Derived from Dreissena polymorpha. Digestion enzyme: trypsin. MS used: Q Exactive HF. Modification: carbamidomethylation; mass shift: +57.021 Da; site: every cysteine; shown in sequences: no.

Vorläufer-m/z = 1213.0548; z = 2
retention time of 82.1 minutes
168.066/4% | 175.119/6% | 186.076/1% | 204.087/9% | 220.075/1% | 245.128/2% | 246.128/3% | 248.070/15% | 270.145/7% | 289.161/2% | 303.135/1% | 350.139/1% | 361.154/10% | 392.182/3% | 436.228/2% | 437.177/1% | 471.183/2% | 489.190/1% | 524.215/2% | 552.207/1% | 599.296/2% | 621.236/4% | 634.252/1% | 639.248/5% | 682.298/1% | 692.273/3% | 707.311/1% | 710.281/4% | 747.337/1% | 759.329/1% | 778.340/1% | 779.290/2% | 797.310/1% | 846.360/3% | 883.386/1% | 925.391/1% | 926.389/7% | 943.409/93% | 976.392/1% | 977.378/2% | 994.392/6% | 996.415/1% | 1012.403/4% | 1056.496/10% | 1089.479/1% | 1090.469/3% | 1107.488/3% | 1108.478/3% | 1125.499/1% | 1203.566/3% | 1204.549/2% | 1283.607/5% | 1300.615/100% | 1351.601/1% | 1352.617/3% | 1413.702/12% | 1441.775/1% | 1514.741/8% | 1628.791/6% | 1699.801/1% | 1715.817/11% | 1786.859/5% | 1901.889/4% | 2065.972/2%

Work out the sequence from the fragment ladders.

The precursor ion (m/z 1213.0548, charge 2+) has a neutral mass of 2424.095 Da.

Reading from the C-terminal end, the y series starts at water plus a proton (19.018):
y1 175.119: +156.101 = R
y2 289.161: +114.042 = N
y3 436.228: +147.067 = F
y4 599.296: +163.068 = Y
y5 759.329: +160.033 = C(+57.02)
y6 846.360: +87.031 = S
y7 943.409: +97.049 = P
y8 1056.496: +113.087 = L/I
y9 1203.566: +147.070 = F
y10 1300.615: +97.049 = P
y11 1413.702: +113.087 = L/I
y12 1514.741: +101.039 = T
y13 1628.791: +114.050 = N
y14 1715.817: +87.026 = S
y15 1786.859: +71.042 = A
y16 1901.889: +115.030 = D
MH+ - last y ion: 523.21 = a gap, not read here

b-ion ladder, read starting at the N-terminus, from a single proton (1.007):
b2 248.070: +247.063 = perhaps C(+57.02) + S (order unknown)
b3 361.154: +113.084 = L/I
b4 524.215: +163.061 = Y
b5 639.248: +115.033 = D
b6 710.281: +71.033 = A
b7 797.310: +87.029 = S
b9 1012.403: +215.093 = perhaps N + T, or Q + S (order unknown)
b10 1125.499: +113.096 = L/I

Reading, N- to C-terminus: {247.063}LYDASNTLPFLPSCYFNR (unresolved stretches are given as masses). Read L as L or I.

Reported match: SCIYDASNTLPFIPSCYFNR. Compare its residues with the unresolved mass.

SC[+57.0215] weighs 247.063, for the gap of 247.063.
Whole peptide: calculated 2424.088 Da, measured 2424.095.

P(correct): 99%
Identified fragments:
175.119 y1
220.075 a2
245.128 PF internal
248.070 b2
289.161 y2
361.154 b3
392.182 IYD internal
436.228 y3
524.215 b4
599.296 y4
621.236 b5-H2O
639.248 b5
692.273 b6-H2O
710.281 b6
759.329 y5
797.310 b7
846.360 y6
925.391 y7-H2O
926.389 y7-NH3
943.409 y7
994.392 b9-H2O
1012.403 b9
1056.496 y8
1107.488 b10-H2O
1125.499 b10
1203.566 y9
1204.549 p-NH3++
1300.615 y10
1351.601 b12-H2O
1413.702 y11
1514.741 y12
1628.791 y13
1715.817 y14
1786.859 y15
1901.889 y16